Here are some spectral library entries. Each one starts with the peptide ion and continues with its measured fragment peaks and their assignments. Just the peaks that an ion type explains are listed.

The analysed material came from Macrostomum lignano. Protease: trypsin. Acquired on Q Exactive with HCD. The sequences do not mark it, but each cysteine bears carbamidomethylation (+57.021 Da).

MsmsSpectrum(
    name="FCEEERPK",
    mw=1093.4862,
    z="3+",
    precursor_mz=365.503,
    data=[(102.056,6,"E immonium"),(112.088,2,"R-NH3 immonium"),(120.081,100,"F immonium"),(129.103,34,"y1-H2O"),(130.087,4,"y1-NH3"),(133.043,9,"C(cam) immonium"),(147.113,5,"y1"),(226.155,7,"y2-H2O"),(244.166,6,"y2"),(256.153,1,"y4-H2O 2+"),(262.086,9,"internal CE-CO"),(265.159,1,"y4 2+"),(272.070,1,"internal CE-H2O"),(286.151,1,"internal ER"),(290.081,4,"internal CE"),(308.107,2,"b2"),(320.675,1,"y5-H2O 2+"),(383.241,1,"y3-NH3"),(385.196,7,"y6-H2O 2+"),(400.267,5,"y3"),(415.194,2,"internal EER"),(419.123,2,"internal CEE"),(465.212,2,"y7-H2O 2+"),(465.703,3,"y7-NH3 2+"),(474.217,6,"y7 2+"),(511.296,2,"y4-H2O"),(529.310,8,"y4"),(544.237,1,"internal EEER"),(640.344,3,"y5-H2O"),(641.330,1,"y5-NH3"),(658.353,14,"y5"),(769.383,2,"y6-H2O"),(787.396,4,"y6")]
)
ID confidence: confident, 99%